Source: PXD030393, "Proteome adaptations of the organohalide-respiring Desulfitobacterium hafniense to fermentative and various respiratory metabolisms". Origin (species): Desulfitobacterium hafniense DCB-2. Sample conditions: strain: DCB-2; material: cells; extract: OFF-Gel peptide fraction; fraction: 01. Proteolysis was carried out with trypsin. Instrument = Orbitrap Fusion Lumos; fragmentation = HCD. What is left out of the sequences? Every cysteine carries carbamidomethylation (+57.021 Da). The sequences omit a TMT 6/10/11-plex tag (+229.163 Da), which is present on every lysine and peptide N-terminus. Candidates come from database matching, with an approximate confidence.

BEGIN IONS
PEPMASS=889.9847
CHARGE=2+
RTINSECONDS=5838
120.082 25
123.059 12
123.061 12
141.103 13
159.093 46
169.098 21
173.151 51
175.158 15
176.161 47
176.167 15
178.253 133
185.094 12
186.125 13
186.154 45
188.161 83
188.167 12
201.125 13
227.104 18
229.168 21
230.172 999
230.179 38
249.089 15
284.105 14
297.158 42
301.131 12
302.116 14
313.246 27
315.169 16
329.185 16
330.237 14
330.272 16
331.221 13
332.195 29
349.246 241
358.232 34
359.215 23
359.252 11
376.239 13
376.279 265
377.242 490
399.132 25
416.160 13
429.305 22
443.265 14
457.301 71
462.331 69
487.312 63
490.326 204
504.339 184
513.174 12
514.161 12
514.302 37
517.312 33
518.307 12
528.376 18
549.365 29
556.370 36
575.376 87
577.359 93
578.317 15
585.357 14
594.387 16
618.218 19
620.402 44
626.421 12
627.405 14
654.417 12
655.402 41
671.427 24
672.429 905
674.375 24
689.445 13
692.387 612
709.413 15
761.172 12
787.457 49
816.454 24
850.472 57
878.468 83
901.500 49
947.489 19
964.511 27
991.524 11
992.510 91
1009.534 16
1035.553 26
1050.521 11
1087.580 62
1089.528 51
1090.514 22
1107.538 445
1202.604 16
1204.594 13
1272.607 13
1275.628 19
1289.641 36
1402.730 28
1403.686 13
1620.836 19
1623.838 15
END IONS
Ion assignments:
m/z 376.279: y(1)
m/z 504.339: y(2)
m/z 575.376: y(3)
m/z 672.429: y(4)
m/z 787.457: y(5)
m/z 901.500: y(6)
m/z 1087.580: y(7)
m/z 1202.604: y(8)
m/z 1289.641: y(9)
m/z 1402.730: y(10)
m/z 377.242: b(1)
m/z 490.326: b(2)
m/z 577.359: b(3)
m/z 692.387: b(4)
m/z 878.468: b(5)
m/z 992.510: b(6)
m/z 1107.538: b(7)
m/z 1204.594: b(8)
m/z 1275.628: b(9)
m/z 1403.686: b(10)
m/z 359.252: y(1)-NH3
m/z 487.312: y(2)-NH3
m/z 654.417: y(4)-H2O
m/z 655.402: y(4)-NH3
m/z 1272.607: y(9)-NH3
m/z 674.375: b(4)-H2O
m/z 1089.528: b(7)-H2O
m/z 1090.514: b(7)-NH3
m/z 349.246: a(1)
m/z 462.331: a(2)
m/z 549.365: a(3)
m/z 850.472: a(5)
m/z 964.511: a(6)
m/z 141.103: internal-PA-CO
m/z 169.098: internal-PA
m/z 201.125: internal-LS
m/z 297.158: internal-PAQ
m/z 301.131: internal-WN
m/z 302.116: internal-DW
m/z 416.160: internal-DWN
m/z 120.082: Imm-F
m/z 159.093: Imm-W
m/z 230.172: whole tag
Call: FLSDWNDPAQK 0.99
PTMs: only the fixed ones
Elemental formula: C76[13C]8H125N17[15N]2O23
Theoretical neutral mass: 1777.9405 Da
Precursor error: +8.1 ppm
Explained intensity: 80%
From protein: Hydrogenase (NiFe) small subunit HydA (Dhaf_2743, B8FWF7)
Protein's organism: Desulfitobacterium hafniense
Precursor neutral mass: 1777.955 Da
Order not shown by the fragments: none